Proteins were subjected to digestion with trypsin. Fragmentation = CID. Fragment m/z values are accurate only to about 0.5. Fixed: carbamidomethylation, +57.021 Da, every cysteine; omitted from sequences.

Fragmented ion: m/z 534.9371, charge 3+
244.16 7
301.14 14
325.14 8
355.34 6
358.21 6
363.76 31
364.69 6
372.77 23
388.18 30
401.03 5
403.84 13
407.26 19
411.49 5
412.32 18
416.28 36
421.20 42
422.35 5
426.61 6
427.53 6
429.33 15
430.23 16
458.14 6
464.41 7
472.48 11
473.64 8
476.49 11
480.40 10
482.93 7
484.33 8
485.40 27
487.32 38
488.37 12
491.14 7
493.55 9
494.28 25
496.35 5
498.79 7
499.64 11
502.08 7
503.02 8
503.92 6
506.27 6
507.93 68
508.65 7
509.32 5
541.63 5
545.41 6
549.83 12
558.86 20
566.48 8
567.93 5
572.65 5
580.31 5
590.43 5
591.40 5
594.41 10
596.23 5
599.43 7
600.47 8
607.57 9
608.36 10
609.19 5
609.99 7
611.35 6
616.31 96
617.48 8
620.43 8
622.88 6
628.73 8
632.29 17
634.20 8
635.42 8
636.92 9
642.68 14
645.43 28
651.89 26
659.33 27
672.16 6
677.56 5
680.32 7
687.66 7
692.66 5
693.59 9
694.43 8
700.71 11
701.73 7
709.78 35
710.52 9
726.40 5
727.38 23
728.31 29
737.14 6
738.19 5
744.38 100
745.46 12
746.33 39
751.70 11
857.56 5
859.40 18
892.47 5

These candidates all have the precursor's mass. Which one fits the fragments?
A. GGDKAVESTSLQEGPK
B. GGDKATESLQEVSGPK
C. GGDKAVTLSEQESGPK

B

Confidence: 0.99
Fragment annotation: 301.14 [y3], 358.21 [b4], 372.77 [y7++], 388.18 [y4], 421.20 [b9-H2O++], 429.33 [y8++ or b5], 430.23 [b9++], 485.40 [b10-H2O++], 487.32 [y5], 488.37 [y5 13C], 494.28 [b10++], 549.83 [b11-H2O++], 558.86 [b11++], 608.36 [b12++], 616.31 [y6], 617.48 [y6 13C], 651.89 [b13++], 659.33 [b7], 680.32 [b14++], 726.40 [y7-H2O], 727.38 [y7-NH3], 744.38 [y7], 745.46 [y7 13C], 746.33 [b8], 857.56 [y8], 859.40 [b9]